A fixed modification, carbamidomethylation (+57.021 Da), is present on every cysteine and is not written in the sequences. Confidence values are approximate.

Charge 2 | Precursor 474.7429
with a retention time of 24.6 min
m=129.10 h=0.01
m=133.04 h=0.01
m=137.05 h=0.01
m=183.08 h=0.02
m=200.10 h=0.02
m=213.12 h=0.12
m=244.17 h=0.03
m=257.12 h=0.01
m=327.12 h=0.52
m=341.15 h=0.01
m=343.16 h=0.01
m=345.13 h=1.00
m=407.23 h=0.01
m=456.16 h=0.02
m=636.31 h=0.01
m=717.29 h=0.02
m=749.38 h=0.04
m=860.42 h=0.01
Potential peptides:
  AQLNDYPK, strong, 85%
PTMs: none | Monoisotopic mass: 947.4712 Da | Explained intensity: 8% | Cleavages seen: 4 of 7 | Protein's organism: Aspergillus oryzae | Observed mass: 947.471 Da | Specificity: one end was not made by the enzyme | Order taken from the database: A1-Q2, N4-D5, P7-K8
Peak identities: y6+ 749.38, y2+ 244.17, b2-NH3+ 183.08, b2+ 200.10, y7-NH3+ 860.42, y1-H2O+ 129.10, y5+ 636.31, y3+ 407.23

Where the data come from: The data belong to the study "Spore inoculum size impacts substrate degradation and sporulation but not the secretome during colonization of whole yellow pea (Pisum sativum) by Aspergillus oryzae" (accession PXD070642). Species listed for the study: Lathyrus oleraceus and Aspergillus oryzae RIB40. Aqueous extracts of colonized peas; SDC lysis, TCEP/CAA reduction-alkylation, Lys-C/trypsin digestion, C18 cleanup; nanoLC C18 85 min gradient, Orbitrap Exploris 480 DDA HCD, technical triplicates. Sample details: material: aqueous extract of colonized pea; time: 7 days; medium: whole yellow pea (solid-state fermentation). Peptides were produced with trypsin as the protease. Source instrument: Orbitrap Exploris 480.